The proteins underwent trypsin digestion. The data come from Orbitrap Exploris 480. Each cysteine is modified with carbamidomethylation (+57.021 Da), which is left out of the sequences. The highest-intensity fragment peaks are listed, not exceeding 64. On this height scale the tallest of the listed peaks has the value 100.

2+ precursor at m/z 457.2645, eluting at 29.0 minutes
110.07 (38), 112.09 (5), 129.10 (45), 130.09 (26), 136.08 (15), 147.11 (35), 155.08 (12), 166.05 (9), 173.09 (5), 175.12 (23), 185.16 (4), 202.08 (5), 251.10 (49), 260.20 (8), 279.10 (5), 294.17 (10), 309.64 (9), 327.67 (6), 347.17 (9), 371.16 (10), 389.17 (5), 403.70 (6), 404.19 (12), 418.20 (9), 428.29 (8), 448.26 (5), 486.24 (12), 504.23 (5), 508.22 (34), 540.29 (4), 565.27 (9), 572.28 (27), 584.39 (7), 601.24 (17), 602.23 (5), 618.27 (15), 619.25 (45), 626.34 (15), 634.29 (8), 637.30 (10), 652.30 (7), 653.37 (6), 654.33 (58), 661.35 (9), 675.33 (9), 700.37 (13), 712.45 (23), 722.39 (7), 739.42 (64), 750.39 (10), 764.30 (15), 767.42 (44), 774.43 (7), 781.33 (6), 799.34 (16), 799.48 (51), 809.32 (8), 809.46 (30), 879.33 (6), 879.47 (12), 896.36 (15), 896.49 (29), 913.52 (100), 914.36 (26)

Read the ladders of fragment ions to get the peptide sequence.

Charge 2+ and m/z 457.2645 put the neutral mass of the precursor at 912.514 Da.

Start at 19.018 (water plus a proton) and follow the y series from the C-terminus:
y1 147.11: +128.09 = K
y2 260.20: +113.09 = L/I
y4 428.29: +168.09 = a gap (could be A + P, in either order)
y5 584.39: +156.10 = R
y6 712.45: +128.06 = Q
y7 799.48: +87.03 = S
Whole peptide (MH+) minus the last y ion: 114.04 = N

The b ions, taken from the N-terminus, build up from a proton (1.007):
b2 202.08: +201.07 = a gap (could be N + S, in either order)
b4 486.24: +284.16 = a gap (could be Q + R, in either order)
b6 654.33: +168.09 = a gap (could be A + P, in either order)
b7 767.42: +113.09 = L/I
What is left from the last b ion to MH+ less water: 128.09 = K

Reading, N- to C-terminus: NSQR{168.09}LK (unresolved stretches are given as masses). L = Leu or Ile.

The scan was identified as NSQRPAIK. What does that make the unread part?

168.09: PA, 168.090 by calculation
Peptide mass: 912.514 Da (calculated).

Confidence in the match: firm, 99%
Peak identities: 913.52 is prec, 739.42 is a(7), 654.33 is b(6), 799.48 is y(7), 129.10 is y(1)-H2O, 767.42 is b(7), 147.11 is y(1), 130.09 is y(1)-NH3, 712.45 is y(6), 626.34 is a(6), 486.24 is b(4), 637.30 is b(6)-NH3, 750.39 is b(7)-NH3, 260.20 is y(2), 428.29 is y(4), 584.39 is y(5), 327.67 is b(6)++, 448.26 is prec-H2O++, 112.09 is immonium R-NH3, 202.08 is b(2)